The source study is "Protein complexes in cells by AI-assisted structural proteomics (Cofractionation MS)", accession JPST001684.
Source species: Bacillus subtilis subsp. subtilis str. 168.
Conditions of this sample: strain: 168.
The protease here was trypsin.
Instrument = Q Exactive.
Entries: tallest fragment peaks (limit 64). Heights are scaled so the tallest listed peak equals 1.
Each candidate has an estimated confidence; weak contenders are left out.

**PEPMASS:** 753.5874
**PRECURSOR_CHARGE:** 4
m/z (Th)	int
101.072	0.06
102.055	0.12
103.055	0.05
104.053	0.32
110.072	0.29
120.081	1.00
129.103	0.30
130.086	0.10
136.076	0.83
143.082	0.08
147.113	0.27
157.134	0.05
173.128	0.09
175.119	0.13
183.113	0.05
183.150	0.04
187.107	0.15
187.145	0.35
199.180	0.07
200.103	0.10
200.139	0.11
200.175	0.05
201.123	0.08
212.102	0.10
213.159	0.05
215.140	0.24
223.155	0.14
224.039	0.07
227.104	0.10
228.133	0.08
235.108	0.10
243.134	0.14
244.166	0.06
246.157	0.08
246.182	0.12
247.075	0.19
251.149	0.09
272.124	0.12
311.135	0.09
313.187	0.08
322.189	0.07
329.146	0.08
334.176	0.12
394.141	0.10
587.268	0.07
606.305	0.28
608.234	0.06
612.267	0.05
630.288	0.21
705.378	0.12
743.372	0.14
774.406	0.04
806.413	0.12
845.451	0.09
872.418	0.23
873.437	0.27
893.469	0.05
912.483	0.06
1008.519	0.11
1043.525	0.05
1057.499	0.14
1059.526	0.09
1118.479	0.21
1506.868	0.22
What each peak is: y(1) 147.113, y(2) 246.182, y(6) 606.305, y(7) 705.378, y(8) 806.413, y(9) 893.469, b(2) 251.149, b(5) 630.288, b(6) 743.372, b(7) 872.418, b(9) 1118.479, y(1)-H2O 129.103, y(1)-NH3 130.086, b(5)-H2O 612.267, a(2) 223.155, int(TV-CO) 173.128, int(TV-H2O) 183.113, int(VS) 187.107, int(TV) 201.123, int(LE-CO) 215.140, int(LE) 243.134, int(MD) 247.075, int(MDF) 394.141, imm(E) 102.055, imm(M) 104.053, imm(H) 110.072, imm(F) 120.081, imm(Y) 136.076
Peptide call: HIDTYLEMDFMDVSSYGNSTVSSGEVK
Posterior probability: 90%
Mods: none
Elemental formula: C129H195N31O48S2
Monoisotopic mass: 3010.3212 Da
Error: -0.2 ppm
Matched intensity: 63%
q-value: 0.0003
Organism: Bacillus subtilis
Neutral mass: 3010.320 Da
Order not shown by the fragments: H1-I2, D3-Y5, M8-D9, F10-N18, S22-E25